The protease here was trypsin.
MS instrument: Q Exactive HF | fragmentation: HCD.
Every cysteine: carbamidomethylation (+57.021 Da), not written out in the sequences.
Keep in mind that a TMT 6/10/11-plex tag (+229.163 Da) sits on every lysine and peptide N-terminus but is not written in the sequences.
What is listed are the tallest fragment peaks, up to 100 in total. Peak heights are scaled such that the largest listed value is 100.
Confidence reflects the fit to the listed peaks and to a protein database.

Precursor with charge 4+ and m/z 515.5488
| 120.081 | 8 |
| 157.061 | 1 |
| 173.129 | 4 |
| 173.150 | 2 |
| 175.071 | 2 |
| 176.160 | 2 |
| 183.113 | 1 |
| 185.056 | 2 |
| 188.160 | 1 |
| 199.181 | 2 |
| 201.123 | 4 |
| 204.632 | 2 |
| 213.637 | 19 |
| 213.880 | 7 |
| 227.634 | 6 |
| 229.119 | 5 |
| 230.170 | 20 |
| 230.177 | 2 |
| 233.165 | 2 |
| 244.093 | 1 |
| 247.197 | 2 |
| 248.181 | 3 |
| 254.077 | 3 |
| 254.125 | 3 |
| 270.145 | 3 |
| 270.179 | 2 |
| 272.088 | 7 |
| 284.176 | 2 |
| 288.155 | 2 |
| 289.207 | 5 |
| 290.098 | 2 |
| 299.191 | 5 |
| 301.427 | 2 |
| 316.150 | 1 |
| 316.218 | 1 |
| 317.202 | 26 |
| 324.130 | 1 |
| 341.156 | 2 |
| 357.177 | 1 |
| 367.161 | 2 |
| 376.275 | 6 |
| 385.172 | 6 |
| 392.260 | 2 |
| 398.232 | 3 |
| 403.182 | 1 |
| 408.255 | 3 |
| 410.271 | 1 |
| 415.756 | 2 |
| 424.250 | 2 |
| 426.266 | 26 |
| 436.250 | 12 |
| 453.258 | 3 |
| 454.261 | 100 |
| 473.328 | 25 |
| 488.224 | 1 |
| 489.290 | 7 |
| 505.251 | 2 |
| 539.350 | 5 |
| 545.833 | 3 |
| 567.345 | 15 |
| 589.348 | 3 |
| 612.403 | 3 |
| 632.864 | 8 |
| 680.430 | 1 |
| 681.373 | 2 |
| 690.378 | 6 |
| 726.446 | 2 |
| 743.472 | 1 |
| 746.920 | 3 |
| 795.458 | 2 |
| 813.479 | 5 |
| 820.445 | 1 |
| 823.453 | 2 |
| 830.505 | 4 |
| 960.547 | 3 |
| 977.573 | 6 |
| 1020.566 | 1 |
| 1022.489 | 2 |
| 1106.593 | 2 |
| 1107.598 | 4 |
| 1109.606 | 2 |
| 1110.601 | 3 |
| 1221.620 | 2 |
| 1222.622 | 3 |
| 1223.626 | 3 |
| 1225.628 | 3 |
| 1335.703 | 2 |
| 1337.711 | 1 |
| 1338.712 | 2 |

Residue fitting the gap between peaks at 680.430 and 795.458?
Spacing 115.028 -> aspartate (D), residue mass 115.027.

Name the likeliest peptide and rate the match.
SHILDSSIFSNRPK
Match probability: 0.99

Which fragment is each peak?
454.261 [b2], 426.266 [a2], 317.202 [b1], 473.328 [y2], 230.170 [cleaved tag], 567.345 [b3], 436.250 [b2-18], 120.081 [immonium F], 632.864 [y9(2+)], 272.088 [int DSS-18], 489.290 [y6(2+)], 227.634 [b2(2+)], 690.378 [y10(2+)], 376.275 [y1], 977.573 [y6], 289.207 [a1], 539.350 [a3], 229.119 [int LD], 813.479 [y5-17], 173.129 [int SI-28], 830.505 [y5], 201.123 [int SI], 960.547 [y6-17], 270.145 [int SSI-18], 746.920 [y11(2+)], 589.348 [y8(2+)], 612.403 [y3-17], 545.833 [y7(2+)], 398.232 [b5(2+)], 288.155 [int SSI], 290.098 [int DSS], 795.458 [b5], 284.176 [b3(2+)], 726.446 [y4-17], 415.756 [y5(2+)], 505.251 [int FSNR], 681.373 [y10-18(2+)], 175.071 [int SS], 743.472 [y4], 183.113 [int SI-18], 680.430 [b4], 157.061 [int SS-18], 316.150 [int LDS], 403.182 [int LDSS]